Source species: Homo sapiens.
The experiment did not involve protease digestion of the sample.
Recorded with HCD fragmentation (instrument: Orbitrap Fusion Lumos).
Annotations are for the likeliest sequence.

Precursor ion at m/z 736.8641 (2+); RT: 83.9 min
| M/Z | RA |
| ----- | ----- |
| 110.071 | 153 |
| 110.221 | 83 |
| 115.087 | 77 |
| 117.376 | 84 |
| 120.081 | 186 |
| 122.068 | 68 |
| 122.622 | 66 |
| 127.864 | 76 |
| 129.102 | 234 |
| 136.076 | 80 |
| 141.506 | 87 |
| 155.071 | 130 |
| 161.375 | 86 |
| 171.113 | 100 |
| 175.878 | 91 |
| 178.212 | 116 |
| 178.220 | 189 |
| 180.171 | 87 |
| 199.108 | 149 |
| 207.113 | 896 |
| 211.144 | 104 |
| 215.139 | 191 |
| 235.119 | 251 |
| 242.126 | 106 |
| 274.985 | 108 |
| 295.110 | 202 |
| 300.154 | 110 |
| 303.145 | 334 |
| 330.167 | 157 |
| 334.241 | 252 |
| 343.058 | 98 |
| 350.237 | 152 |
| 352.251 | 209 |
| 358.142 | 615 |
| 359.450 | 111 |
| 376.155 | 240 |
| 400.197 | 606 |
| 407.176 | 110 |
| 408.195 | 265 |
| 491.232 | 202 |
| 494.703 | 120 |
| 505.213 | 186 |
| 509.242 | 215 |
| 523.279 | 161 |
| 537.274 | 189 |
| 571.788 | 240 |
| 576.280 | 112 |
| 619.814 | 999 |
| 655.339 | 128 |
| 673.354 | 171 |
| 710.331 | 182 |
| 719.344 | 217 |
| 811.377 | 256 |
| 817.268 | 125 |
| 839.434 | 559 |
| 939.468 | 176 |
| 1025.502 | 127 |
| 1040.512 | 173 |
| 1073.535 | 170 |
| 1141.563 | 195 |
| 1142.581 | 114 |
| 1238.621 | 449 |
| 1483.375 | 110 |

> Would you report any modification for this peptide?
The answer is no.

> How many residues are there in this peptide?
Peptide length = 12 residues.

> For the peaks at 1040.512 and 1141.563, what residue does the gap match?
For a gap of 101.051, the match is threonine (T), with residue mass 101.048.

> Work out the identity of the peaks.
303.145 (y2), 400.197 (y3), 710.331 (y5), 811.377 (y6), 939.468 (y7), 1040.512 (y8), 1141.563 (y9), 1238.621 (y10), 619.814 (y10++), 1073.535 (b9), 537.274 (b9++), 207.113 (a2), 300.154 (int(PTT)), 408.195 (int(YFP)), 509.242 (int(TYFP)), 110.071 (imm. H), 120.081 (imm. F), 136.076 (imm. Y)

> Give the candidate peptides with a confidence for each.
#1 SFPTTKTYFPHF (almost certain)

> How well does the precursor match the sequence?
Theoretical m/z 736.8641; mass error 0.0 ppm.